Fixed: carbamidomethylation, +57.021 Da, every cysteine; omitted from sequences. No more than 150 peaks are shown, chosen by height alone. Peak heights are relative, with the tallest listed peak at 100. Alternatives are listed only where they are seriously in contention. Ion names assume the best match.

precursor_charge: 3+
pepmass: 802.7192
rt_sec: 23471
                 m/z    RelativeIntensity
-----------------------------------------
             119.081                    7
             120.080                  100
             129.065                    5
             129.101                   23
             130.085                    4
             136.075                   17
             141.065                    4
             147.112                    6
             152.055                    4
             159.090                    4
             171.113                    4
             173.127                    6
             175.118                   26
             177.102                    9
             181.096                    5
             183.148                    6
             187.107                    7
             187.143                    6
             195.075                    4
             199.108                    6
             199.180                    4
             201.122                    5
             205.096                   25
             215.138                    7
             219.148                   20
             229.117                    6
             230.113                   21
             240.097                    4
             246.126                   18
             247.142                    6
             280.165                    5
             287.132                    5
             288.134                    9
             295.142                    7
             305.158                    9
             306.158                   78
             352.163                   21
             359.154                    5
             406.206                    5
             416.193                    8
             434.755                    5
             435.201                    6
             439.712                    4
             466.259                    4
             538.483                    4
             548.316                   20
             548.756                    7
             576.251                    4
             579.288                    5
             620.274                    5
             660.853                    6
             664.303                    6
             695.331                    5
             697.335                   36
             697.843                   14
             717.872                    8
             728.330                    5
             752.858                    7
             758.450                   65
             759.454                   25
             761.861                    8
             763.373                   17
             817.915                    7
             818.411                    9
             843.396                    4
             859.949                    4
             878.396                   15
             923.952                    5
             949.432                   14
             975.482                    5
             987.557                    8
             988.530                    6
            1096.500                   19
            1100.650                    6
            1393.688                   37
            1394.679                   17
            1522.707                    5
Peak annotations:
| m/z | ion |
|---|---|
| 120.080 | F immonium |
| 171.113 | int(PT-28) |
| 173.127 | int(TV-28) |
| 175.118 | y_1 |
| 177.102 | a_2 |
| 181.096 | int(PT-18) |
| 199.108 | int(PT) |
| 201.122 | int(TV) |
| 205.096 | b_2 |
| 219.148 | int(FV-28) |
| 229.117 | int(VE) |
| 230.113 | int(TQ) |
| 247.142 | int(FV) |
| 287.132 | int(GTQ) |
| 288.134 | b_3-18 |
| 295.142 | int(FF) |
| 306.158 | y_2 |
| 352.163 | int(GFF) |
| 359.154 | int(KDD) |
| 416.193 | b_4-18 |
| 439.712 | y_7^2 |
| 548.756 | y_9^2 |
| 620.274 | b_6-18 |
| 664.303 | y_5 |
| 697.335 | y_12^2 |
| 752.858 | y_13-18^2 |
| 761.861 | y_13^2 |
| 763.373 | y_6 |
| 878.396 | y_7 |
| 949.432 | y_8 |
| 1096.500 | y_9 |
| 1393.688 | y_12 |
| 1394.679 | y_12 isotope |
| 1522.707 | y_13 |
Possible peptides:
- FGTQGFFVEPTVFADVKDDMR [99%]
Mods: none; Chemical formula: C110H160N26O33S; Matched intensity: 60%; From protein: Aldehyde dehydrogenase domain-containing protein (TRIADDRAFT_37388, B3RSM8); Residues: 367-387; Precursor neutral mass: 2405.136 Da; Stretches of unproven order: F1-G2, T3-V8, P10-V12, K17-D19

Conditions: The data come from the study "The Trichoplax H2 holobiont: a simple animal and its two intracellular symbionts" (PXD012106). Material from Trichoplax sp. H2 was analysed. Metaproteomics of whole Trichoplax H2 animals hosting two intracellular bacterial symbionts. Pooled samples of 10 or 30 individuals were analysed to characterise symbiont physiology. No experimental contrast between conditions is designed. FASP digestion of pooled Trichoplax (10 or 30 animals), 0.8-3 ug peptide, nanoLC 75 cm C18 column with 460 min gradient, Q Exactive Plus. The sample: material: whole animals. Peptides were produced with trypsin as the protease. How were the ions fragmented? By HCD.